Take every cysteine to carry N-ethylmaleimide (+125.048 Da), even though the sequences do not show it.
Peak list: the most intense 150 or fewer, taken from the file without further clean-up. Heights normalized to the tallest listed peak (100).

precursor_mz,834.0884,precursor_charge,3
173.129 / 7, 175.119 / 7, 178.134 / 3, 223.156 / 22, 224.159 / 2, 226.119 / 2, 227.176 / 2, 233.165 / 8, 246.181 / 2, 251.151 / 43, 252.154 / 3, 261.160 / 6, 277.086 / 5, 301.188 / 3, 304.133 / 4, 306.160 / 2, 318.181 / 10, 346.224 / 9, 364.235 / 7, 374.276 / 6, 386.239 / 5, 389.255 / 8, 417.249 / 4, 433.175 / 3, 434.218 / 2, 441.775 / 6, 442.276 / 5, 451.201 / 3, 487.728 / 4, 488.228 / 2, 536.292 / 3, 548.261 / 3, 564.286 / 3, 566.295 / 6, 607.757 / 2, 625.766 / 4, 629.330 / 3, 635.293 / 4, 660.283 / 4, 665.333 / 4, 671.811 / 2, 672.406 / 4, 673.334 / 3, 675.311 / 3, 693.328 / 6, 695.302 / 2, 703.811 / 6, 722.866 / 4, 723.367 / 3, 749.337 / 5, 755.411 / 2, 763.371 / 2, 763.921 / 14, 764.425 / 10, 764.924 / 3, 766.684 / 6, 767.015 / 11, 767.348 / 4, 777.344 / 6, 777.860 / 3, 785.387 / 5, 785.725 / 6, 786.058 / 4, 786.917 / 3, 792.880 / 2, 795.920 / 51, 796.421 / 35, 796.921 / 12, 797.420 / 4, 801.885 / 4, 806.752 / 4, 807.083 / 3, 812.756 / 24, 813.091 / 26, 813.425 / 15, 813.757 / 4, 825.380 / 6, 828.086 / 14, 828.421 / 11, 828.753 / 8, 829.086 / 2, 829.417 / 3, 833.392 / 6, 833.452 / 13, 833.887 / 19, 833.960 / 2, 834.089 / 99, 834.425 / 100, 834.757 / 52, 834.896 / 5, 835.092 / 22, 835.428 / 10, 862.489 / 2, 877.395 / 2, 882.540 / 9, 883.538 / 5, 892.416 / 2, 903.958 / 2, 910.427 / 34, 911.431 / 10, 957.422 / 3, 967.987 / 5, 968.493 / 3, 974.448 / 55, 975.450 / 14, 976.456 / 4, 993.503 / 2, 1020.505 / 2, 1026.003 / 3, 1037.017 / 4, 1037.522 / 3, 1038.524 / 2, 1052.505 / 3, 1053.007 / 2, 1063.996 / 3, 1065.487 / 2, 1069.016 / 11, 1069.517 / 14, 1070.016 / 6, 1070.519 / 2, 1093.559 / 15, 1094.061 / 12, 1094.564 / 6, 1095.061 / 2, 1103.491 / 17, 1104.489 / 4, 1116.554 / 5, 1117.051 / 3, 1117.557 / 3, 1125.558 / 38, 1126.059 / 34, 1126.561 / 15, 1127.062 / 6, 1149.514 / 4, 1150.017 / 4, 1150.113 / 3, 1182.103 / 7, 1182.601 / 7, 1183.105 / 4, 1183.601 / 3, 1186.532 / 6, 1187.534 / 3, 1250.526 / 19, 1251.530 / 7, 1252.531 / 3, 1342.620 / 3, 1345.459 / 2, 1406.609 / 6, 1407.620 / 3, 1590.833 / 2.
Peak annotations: a2 223.156, a2 isotope 224.159, internal LL 227.176, y2 246.181, b2 251.151, b2 isotope 252.154, b3-H2O 346.224, b3 364.235, y3 374.276, b5 566.295, y13-CH4SO^2+ 763.921, y13-CH4SO^2+ isotope 764.425, y13-CH4SO^2+ 2nd isotope 764.924, y13-H2O^2+ 786.917, y13^2+ 795.920, y13^2+ isotope 796.421, y13^2+ 2nd isotope 796.921, y13^2+ 3rd isotope 797.420, p-CH4SO^3+ 812.756, p-CH4SO^3+ isotope 813.091, p-CH4SO^3+ 2nd isotope 813.425, p-CH4SO^3+ 3rd isotope 813.757, p-H2O^3+ 828.086, p-H2O^3+ isotope 828.421, p-H2O^3+ 2nd isotope 828.753, p-H2O^3+ 3rd isotope 829.086, p^3+ 834.089, p^3+ isotope 834.425, p^3+ 2nd isotope 834.757, p^3+ 3rd isotope 835.092, b8-H2O 892.416, y15^2+ 903.958, b8 910.427, b8 isotope 911.431, y16^2+ 967.987, y16^2+ isotope 968.493, y18-CH4SO^2+ 1037.017, y18-CH4SO^2+ isotope 1037.522, b18^2+ 1063.996, y18^2+ 1069.016, y18^2+ isotope 1069.517, y18^2+ 2nd isotope 1070.016, y18^2+ 3rd isotope 1070.519, y19-CH4SO^2+ 1093.559, y19-CH4SO^2+ isotope 1094.061, y19-CH4SO^2+ 2nd isotope 1094.564, y19-CH4SO^2+ 3rd isotope 1095.061, y19-H2O^2+ 1116.554, y19-H2O^2+ isotope 1117.051, y19-H2O^2+ 2nd isotope 1117.557, y19^2+ 1125.558, y19^2+ isotope 1126.059, y19^2+ 2nd isotope 1126.561, y19^2+ 3rd isotope 1127.062, y20^2+ 1182.103, y20^2+ isotope 1182.601, y20^2+ 2nd isotope 1183.105, y20^2+ 3rd isotope 1183.601, y13 1590.833
First choice: HLLSDQTDPFNREPLTM[Oxidation]DKVK
Est. probability: 99%
Modifications: oxidation on M17
Molecular formula: C108H174N30O36S
Matched intensity: 64%
Backbone bonds with an ion: 8 of 20
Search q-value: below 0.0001
Protein: Ubiquitin conjugation factor E4 A (Ube4A, Q9U4F8)
Location: 949-969
Protein's organism: Drosophila melanogaster
Neutral mass: 2499.243 Da
Order taken from the database: S4-D5, T7-D8, P9-D18, V20-K21
Likely also present: LFGVM[Oxidation]EPQNSNQMR, charge 2, m/z 833.89; its peaks: y1 175.119, b2 261.160, y2 306.160, b3 318.181, b4 417.249, y3 434.218, y4 548.261, b5 564.286, y5 635.293, b6 693.328, y6 749.337, y7 877.395, y8 974.448, y9 1103.491, y10 1250.526, y12 1406.609

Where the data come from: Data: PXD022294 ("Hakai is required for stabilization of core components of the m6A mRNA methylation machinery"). Sample from Drosophila melanogaster. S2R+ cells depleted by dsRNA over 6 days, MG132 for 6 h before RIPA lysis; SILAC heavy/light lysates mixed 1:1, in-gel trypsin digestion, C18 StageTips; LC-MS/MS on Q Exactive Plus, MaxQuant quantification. Experimental condition: strain: S2R+; material: cells; genotype: control knockdown (lacZ dsRNA). Protease for the digest: trypsin. Spectra were recorded on Q Exactive Plus using HCD fragmentation.